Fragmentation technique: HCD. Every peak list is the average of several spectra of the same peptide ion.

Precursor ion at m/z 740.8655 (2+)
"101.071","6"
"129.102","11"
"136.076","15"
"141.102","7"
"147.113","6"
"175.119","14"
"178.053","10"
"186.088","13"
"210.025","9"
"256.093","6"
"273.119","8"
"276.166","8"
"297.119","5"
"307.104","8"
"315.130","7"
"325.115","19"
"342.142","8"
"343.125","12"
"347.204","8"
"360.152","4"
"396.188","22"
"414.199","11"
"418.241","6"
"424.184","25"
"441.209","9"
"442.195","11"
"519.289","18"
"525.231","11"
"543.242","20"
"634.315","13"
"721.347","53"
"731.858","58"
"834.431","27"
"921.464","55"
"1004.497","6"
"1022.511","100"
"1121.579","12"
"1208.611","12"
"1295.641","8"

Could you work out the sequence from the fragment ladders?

Given a precursor m/z of 740.8655 and a charge of 2+, the neutral mass equals 1479.716 Da.

Reading the y ions from the C-terminus, with water plus a proton (19.018) as the start:
y1 175.119: +156.101 = R
y2 276.166: +101.047 = T
y3 347.204: +71.038 = A
y4 418.241: +71.037 = A
y5 519.289: +101.048 = T
y6 634.315: +115.026 = D
y7 721.347: +87.032 = S
y8 834.431: +113.084 = L/I
y9 921.464: +87.033 = S
y10 1022.511: +101.047 = T
y11 1121.579: +99.068 = V
y12 1208.611: +87.032 = S
y13 1295.641: +87.030 = S
Subtracting the last y ion from MH+: 185.08 = a gap, perhaps A + N, or G + Q

Beginning at a proton (1.007), read the b ions from the N-terminus:
b2 186.088: +185.081 = a gap, perhaps A + N, or G + Q
b3 273.119: +87.031 = S
b4 360.152: +87.033 = S

That gives {185.081}SSVTSLSDTAATR; these steps do not settle the rest. Leu and Ile weigh the same, so both are written L.

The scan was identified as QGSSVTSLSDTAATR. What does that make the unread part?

Gap 185.081 -> QG (185.080)
The peptide's calculated mass is 1479.717 Da.

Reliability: 99%
Identified fragments:
175.119,y1
276.166,y2
347.204,y3
418.241,y4
519.289,y5
634.315,y6
721.347,y7
834.431,y8
921.464,y9
1022.511,y10
1121.579,y11
1208.611,y12
1295.641,y13
186.088,b2
273.119,b3
360.152,b4
1004.497,y10-H2O
256.093,b3-NH3
342.142,b4-H2O
343.125,b4-NH3
441.209,b5-H2O
442.195,b5-NH3
543.242,b6-NH3
101.071,a1
731.858,precursor-H2O++